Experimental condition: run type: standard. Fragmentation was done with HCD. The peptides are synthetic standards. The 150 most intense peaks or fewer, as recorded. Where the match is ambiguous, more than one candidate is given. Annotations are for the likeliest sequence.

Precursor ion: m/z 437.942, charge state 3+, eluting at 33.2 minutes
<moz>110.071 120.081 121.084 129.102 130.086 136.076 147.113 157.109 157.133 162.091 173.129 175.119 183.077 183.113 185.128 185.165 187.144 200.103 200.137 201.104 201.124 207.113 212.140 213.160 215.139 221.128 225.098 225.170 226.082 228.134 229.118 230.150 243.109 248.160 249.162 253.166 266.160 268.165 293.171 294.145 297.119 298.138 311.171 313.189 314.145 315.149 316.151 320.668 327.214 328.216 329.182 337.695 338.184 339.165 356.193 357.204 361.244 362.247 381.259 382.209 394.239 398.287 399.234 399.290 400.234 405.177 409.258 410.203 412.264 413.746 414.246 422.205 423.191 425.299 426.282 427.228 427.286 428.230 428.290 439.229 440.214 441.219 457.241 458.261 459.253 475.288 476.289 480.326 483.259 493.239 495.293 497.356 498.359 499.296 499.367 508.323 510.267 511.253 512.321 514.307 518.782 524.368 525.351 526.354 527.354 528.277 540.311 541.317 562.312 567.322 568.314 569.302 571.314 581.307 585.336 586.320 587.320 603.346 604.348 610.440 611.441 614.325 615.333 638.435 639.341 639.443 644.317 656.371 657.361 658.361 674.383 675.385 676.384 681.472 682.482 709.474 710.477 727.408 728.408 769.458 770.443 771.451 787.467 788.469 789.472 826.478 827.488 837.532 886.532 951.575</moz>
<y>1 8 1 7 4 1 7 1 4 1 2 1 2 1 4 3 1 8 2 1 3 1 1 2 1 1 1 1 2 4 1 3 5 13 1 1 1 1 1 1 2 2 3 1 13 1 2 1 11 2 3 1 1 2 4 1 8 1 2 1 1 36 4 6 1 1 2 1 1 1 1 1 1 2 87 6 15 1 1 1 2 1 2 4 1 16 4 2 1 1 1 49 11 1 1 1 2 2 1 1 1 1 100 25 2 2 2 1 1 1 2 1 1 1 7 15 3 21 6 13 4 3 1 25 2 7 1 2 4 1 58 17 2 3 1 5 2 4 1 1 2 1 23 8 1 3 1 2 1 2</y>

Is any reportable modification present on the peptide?
No reportable modification.

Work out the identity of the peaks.
y1: 147.113
y2: 248.160
y3: 361.244
y4: 475.288
y5: 603.346
y6: 674.383
y6^2+: 337.695
y7: 787.467
y7^2+: 394.239
y8: 886.532
b3: 327.214
b4: 426.282
b5: 525.351
b6: 638.435
b7: 709.474
b8: 837.532
b9: 951.575
y1-H2O: 129.102
y1-NH3: 130.086
y2-H2O: 230.150
y4-NH3: 458.261
y5-H2O: 585.336
y5-NH3: 586.320
y5-H2O^2+: 293.171
y6-H2O: 656.371
y6-NH3: 657.361
y6-NH3^2+: 329.182
y7-H2O: 769.458
y7-NH3: 770.443
b2-NH3: 253.166
b4-NH3: 409.258
b5-NH3: 508.323
a4: 398.287
a5: 497.356
a6: 610.440
a7: 681.472
LA-CO internal: 157.133
LA internal: 185.128
VL-CO internal: 185.165
LT-CO internal: 187.144
AQ internal: 200.103
NL-CO internal: 200.137
VL internal: 213.160
LT internal: 215.139
NL internal: 228.134
QN internal: 243.109
LAQ internal: 313.189
AQN internal: 314.145
QNL internal: 356.193
LAQN internal: 427.228
QNLT internal: 457.241
AQ internal iso1: 201.104
y2 iso1: 249.162
AQN internal iso1: 315.149
b3 iso1: 328.216
y3 iso1: 362.247
a4 iso1: 399.290
b4 iso1: 427.286
LAQN internal iso1: 428.230
b4 iso2: 428.290
y4 iso1: 476.289
a5 iso1: 498.359
a5 iso2: 499.367
b5 iso1: 526.354
b5 iso2: 527.354
y5-NH3 iso1: 587.320
y5 iso1: 604.348
a6 iso1: 611.441
b6 iso1: 639.443
y6-NH3 iso1: 658.361
y6 iso1: 675.385
y6 iso2: 676.384
a7 iso1: 682.482
b7 iso1: 710.477
y7-NH3 iso1: 771.451
y7 iso1: 788.469
y7 iso2: 789.472

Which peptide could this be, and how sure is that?
RLGVVLAQNLTK (confidence 99%)